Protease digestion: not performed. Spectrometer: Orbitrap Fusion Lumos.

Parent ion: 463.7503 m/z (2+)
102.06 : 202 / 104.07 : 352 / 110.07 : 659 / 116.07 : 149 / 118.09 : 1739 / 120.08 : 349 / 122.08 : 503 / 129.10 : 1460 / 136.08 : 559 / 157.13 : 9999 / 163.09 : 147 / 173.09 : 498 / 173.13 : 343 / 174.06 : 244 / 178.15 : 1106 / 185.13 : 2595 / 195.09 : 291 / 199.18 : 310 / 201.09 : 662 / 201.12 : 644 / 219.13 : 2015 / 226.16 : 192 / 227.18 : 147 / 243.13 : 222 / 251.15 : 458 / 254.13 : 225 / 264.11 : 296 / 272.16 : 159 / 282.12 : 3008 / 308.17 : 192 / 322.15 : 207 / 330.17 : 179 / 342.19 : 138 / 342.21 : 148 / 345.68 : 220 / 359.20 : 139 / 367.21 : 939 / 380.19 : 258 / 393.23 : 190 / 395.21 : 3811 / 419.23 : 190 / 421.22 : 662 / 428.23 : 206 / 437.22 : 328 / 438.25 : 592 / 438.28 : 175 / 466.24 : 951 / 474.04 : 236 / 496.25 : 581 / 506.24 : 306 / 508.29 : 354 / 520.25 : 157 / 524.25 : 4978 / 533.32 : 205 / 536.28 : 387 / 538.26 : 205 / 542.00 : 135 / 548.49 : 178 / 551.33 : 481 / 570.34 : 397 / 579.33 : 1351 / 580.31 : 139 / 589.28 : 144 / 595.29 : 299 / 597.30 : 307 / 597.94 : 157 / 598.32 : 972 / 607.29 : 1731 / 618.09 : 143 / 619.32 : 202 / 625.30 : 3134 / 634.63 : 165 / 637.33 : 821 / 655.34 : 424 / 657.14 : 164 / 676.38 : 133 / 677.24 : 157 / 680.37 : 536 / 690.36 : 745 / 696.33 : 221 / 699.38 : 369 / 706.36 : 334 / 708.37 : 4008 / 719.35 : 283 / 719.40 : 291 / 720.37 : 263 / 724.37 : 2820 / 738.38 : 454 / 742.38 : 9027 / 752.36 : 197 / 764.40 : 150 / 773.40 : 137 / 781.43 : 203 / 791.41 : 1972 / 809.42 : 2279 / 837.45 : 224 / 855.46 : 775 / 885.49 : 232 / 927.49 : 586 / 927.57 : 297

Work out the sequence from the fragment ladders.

Converting the precursor at m/z 463.7503 (2+) to neutral mass gives 925.486 Da.

The y ions, taken from the C-terminus, build up from water plus a proton (19.018):
y1 118.09: +99.07 = V
y2 219.13: +101.04 = T
y(n) 598.32: +379.19 = unidentified residues
y(n) 655.34: +57.02 = G
y(n) 742.38: +87.04 = S
y(n) 855.46: +113.08 = L/I
Gap from the last y ion to MH+: 71.03 = A

b ions read from the N-terminal end; the starting point is a proton (1.007):
b2 185.13: +184.12 = perhaps A + L/I (order unknown)
b3 272.16: +87.03 = S
b5 466.24: +194.08 = perhaps G + H (order unknown)
b6 579.33: +113.09 = L/I
b7 708.37: +129.04 = E
b8 809.42: +101.05 = T
Step from the last b ion to MH+ less water: 99.06 = V

Across the two ladders, b 466.24 to the complement of y 598.32: 137.06 = H

The matched peptide reads ALSGHLETV and has a calculated mass of 925.487 Da. Telling L from I takes more than these masses.

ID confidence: secure, 99%
Interpreted peaks:
* 102.06 = Imm-E
* 110.07 = Imm-H
* 118.09 = y1
* 157.13 = a2
* 185.13 = b2
* 195.09 = internal GH
* 201.12 = y2-18
* 219.13 = y2
* 243.13 = internal LE
* 251.15 = internal HL
* 264.11 = internal SGH-18
* 272.16 = b3
* 282.12 = internal SGH
* 308.17 = internal GHL
* 330.17 = y3-18
* 345.68 = b7-18^2
* 380.19 = internal HLE
* 395.21 = internal LSGH
* 419.23 = y8-18^2
* 428.23 = y8^2
* 437.22 = internal GHLE
* 438.25 = a5
* 466.24 = b5
* 551.33 = a6
* 579.33 = b6
* 580.31 = y5-18
* 598.32 = y5
* 637.33 = y6-18
* 655.34 = y6
* 680.37 = a7
* 690.36 = b7-18
* 708.37 = b7
* 724.37 = y7-18
* 742.38 = y7
* 781.43 = a8
* 791.41 = b8-18
* 809.42 = b8
* 837.45 = y8-18
* 855.46 = y8